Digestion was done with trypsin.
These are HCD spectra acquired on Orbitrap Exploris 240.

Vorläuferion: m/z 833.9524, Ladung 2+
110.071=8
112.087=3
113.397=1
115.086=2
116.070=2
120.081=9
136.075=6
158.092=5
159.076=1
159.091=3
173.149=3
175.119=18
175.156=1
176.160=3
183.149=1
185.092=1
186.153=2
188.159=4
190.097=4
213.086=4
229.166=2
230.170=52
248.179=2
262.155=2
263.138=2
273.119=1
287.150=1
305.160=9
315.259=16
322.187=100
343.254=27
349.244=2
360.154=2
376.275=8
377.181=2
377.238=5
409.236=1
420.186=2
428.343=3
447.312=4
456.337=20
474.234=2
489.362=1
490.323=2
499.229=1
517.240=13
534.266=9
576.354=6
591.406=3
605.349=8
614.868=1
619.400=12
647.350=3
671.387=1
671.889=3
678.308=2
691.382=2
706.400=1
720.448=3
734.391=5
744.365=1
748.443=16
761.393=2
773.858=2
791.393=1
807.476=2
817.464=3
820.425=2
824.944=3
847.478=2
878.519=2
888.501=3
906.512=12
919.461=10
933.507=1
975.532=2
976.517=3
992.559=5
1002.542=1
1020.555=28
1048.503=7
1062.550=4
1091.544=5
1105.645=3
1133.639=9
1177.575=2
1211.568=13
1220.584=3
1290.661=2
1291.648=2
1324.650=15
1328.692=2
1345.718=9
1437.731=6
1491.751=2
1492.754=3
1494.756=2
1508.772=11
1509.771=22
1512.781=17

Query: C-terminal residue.
R (arginine).

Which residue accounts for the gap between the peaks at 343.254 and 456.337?
Between the peaks lies a gap of 113.083, matching leucine or isoleucine (L/I), for which the residue mass is 113.084.

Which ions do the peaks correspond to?
| m/z | ion |
|---|---|
| 112.087 | Imm-R-NH3 |
| 120.081 | Imm-F |
| 136.075 | Imm-Y |
| 158.092 | y1-NH3 |
| 159.076 | internal SA |
| 175.119 | y1 |
| 185.092 | internal PD-CO |
| 213.086 | internal PD |
| 230.170 | cleaved tag |
| 273.119 | internal SAN |
| 305.160 | y2-NH3 |
| 315.259 | a1 |
| 322.187 | y2 |
| 343.254 | b1 |
| 360.154 | internal PDF |
| 420.186 | y3-NH3 |
| 428.343 | a2 |
| 456.337 | b2 |
| 517.240 | y4-NH3 |
| 534.266 | y4 |
| 591.406 | a3 |
| 619.400 | b3 |
| 647.350 | y5 |
| 720.448 | a4 |
| 744.365 | y6-NH3 |
| 748.443 | b4 |
| 761.393 | y6 |
| 817.464 | b5-H2O |
| 824.944 | precursor-H2O^2+ |
| 878.519 | a6 |
| 888.501 | b6-H2O |
| 906.512 | b6 |
| 919.461 | y8 |
| 992.559 | a7 |
| 1002.542 | b7-H2O |
| 1020.555 | b7 |
| 1048.503 | y9 |
| 1105.645 | a8 |
| 1133.639 | b8 |
| 1211.568 | y10 |
| 1324.650 | y11 |
| 1328.692 | b10-NH3 |
| 1345.718 | b10 |

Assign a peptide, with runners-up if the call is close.
[+229.1629]-LLYESANIPDFR
How sure: very strong, 99%

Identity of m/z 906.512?
m/z 906.512, ion b6, the first 6 residues (LLYESA), charge 1+.

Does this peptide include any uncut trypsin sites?
No, none.

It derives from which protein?
UDP-glucuronosyltransferase 3A2 (Ugt3a2, Q8JZZ0), residues 56 to 67 (shared; other genes: 1).